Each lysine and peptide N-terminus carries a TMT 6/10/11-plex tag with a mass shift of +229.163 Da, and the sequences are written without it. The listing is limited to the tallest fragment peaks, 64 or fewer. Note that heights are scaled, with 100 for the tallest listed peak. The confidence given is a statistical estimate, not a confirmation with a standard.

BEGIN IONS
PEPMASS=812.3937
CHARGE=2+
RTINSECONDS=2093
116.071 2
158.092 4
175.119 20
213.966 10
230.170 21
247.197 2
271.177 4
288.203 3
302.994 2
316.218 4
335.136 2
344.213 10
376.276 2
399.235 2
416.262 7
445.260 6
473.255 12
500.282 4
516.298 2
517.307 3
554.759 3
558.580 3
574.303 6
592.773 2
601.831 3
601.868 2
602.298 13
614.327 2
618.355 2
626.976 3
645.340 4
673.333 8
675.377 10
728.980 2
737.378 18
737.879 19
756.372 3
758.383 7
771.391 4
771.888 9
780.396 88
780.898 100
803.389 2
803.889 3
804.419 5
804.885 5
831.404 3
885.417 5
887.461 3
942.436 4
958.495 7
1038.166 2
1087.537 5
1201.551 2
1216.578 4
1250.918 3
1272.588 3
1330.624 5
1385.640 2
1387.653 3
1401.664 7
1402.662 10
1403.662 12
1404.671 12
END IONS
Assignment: NEEAM[Oxidation]EGTTGALR [near certain, 99%]
PTMs: oxidation on M5
Molecular formula: C62[13C]4H111N18[15N]O26S
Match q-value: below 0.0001
From protein: Obscurin (OBSCN, A0A9L0SKN7)
Position in protein: 4487-4499
Organism: Equus caballus
Measured neutral mass: 1622.773 Da
Fragment ions:
m/z 175.119: y1
m/z 288.203: y2
m/z 416.262: y4
m/z 517.307: y5
m/z 618.355: y6
m/z 675.377: y7
m/z 804.419: y8
m/z 344.213: b1
m/z 473.255: b2
m/z 602.298: b3
m/z 673.333: b4
m/z 158.092: y1-NH3
m/z 271.177: y2-NH3
m/z 399.235: y4-NH3
m/z 500.282: y5-NH3
m/z 887.461: y9-CH4SO
m/z 958.495: y10-CH4SO
m/z 1087.537: y11-CH4SO
m/z 1216.578: y12-CH4SO
m/z 756.372: b5-CH4SO
m/z 885.417: b6-CH4SO
m/z 942.436: b7-CH4SO
m/z 1201.551: b10-CH4SO
m/z 1272.588: b11-CH4SO
m/z 316.218: a1
m/z 445.260: a2
m/z 574.303: a3
m/z 645.340: a4
m/z 780.396: prec-CH4SO++
m/z 803.389: prec-H2O++
m/z 803.889: prec-NH3++
m/z 230.170: intact tag
m/z 780.898: prec-CH4SO++ 13C

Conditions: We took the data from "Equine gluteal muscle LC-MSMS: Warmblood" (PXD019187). The analysed material came from Equus caballus. Sample conditions: strain: Warmblood; material: gluteus medius muscle; mixed groups: myofibrillar myopathy and control horses in one TMT10 set; extract: RIPA buffer protein extract, tryptic peptides. Proteolysis was carried out with trypsin. Data acquired on Q Exactive HF.